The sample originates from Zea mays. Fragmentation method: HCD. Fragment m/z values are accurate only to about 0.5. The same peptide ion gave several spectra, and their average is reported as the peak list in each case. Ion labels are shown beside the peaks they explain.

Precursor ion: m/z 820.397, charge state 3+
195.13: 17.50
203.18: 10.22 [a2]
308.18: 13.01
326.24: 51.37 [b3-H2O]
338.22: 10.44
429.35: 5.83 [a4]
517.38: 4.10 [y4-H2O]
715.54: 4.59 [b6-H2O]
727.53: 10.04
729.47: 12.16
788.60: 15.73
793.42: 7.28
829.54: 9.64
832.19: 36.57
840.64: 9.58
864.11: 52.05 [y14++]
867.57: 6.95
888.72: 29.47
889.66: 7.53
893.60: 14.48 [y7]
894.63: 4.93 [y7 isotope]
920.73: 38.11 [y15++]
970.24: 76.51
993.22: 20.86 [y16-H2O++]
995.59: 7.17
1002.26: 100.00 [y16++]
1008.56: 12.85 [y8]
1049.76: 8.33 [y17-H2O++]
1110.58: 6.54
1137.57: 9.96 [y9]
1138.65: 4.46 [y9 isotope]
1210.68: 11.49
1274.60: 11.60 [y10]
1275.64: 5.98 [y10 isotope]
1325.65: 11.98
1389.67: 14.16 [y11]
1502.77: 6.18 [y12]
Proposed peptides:
1. ETLIYLSHLDHEDTEQQM(+15.99)LK (strong)
Mods: oxidation on M18
Molecular formula: C106H167N27O38S
Monoisotopic mass: 2458.1686 Da
Cleavages seen: 9 of 19
Residues the ladder does not order: E1-I4, S7-H8, T14-K20